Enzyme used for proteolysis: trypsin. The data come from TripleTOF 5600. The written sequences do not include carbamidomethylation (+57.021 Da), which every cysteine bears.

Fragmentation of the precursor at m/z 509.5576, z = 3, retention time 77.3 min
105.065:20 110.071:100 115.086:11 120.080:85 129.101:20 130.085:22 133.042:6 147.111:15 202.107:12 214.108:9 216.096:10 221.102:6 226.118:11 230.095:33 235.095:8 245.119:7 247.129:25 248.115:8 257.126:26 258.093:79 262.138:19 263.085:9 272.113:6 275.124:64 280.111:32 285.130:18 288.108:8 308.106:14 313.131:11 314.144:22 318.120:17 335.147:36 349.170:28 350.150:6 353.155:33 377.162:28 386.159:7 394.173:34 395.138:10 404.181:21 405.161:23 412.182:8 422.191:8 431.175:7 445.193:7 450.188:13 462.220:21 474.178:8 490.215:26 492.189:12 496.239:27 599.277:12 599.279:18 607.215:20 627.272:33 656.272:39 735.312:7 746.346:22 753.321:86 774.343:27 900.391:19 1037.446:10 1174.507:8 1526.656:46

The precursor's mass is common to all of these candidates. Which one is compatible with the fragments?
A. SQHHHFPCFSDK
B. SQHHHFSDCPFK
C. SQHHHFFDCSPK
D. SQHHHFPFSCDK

A
b and y ions with a match: 16 for A, 12 for B, 12 for C and 14 for D.

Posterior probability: 0.99
Peak annotations: immonium H (110.071), immonium F (120.080), y1-H2O (129.101), y1-NH3 (130.085), immonium C(cam) (133.042), y1 (147.111), b2 (216.096), int HH-CO (247.129), y2 (262.138), int HH (275.124), int CF-CO (280.111), int CF (308.106), b5^2+ (314.144), b3-H2O (335.147), y3 (349.170), b3 (353.155), y6^2+ (377.162), int CFS (395.138), int HHH (412.182), int HHF (422.191), a4 (462.220), b4 (490.215), int PCFS (492.189), y4 (496.239), a5 (599.277), int PCFSD (607.215), b5 (627.272), y5 (656.272), y6-H2O (735.312), a6 (746.346), y6 (753.321), b6 (774.343), y7 (900.391), y8 (1037.446), y9 (1174.507), p (1526.656)